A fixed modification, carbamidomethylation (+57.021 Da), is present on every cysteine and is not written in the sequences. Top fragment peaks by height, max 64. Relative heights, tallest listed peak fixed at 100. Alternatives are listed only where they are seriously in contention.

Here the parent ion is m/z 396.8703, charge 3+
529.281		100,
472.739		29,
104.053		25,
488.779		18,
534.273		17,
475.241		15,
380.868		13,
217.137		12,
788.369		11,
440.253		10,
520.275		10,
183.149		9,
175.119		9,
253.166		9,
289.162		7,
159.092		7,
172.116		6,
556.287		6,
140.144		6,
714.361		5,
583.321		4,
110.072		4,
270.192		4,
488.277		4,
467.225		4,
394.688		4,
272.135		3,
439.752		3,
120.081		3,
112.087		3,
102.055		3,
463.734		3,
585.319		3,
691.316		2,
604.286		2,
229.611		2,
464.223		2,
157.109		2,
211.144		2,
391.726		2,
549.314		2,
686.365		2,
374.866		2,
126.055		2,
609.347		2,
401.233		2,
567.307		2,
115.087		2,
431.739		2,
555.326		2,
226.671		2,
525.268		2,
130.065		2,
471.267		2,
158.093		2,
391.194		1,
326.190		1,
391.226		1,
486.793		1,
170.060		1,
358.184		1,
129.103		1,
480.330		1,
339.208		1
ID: MLRPSEWNR - very high, 99%
Modifications: none; Error: +1.8 ppm; Bonds covered: 8 of 8; Taxon: Homo sapiens; Precursor neutral mass: 1187.589 Da
Peaks accounted for: 102.055 -> Imm-E, 104.053 -> Imm-M, 112.087 -> Imm-R-NH3, 157.109 -> y1-H2O, 158.093 -> y1-NH3, 159.092 -> Imm-W, 175.119 -> y1, 217.137 -> a2, 229.611 -> y3-NH3++, 270.192 -> int. LR, 272.135 -> y2-NH3, 289.162 -> y2, 391.194 -> precursor-NH3+++, 394.688 -> y6++, 401.233 -> b3, 463.734 -> y7-H2O++, 464.223 -> y7-NH3++, 472.739 -> y7++, 475.241 -> y3, 520.275 -> y8-H2O++, 529.281 -> y8++, 567.307 -> b5-H2O, 585.319 -> b5, 604.286 -> y4, 686.365 -> a6, 691.316 -> y5, 714.361 -> b6, 788.369 -> y6

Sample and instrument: Sample species: Homo sapiens. Sample conditions: strain: U2OS; material: cells; method: Q Exactive HF; fraction: F6. Protein cleavage by trypsin. Fragmentation used: HCD.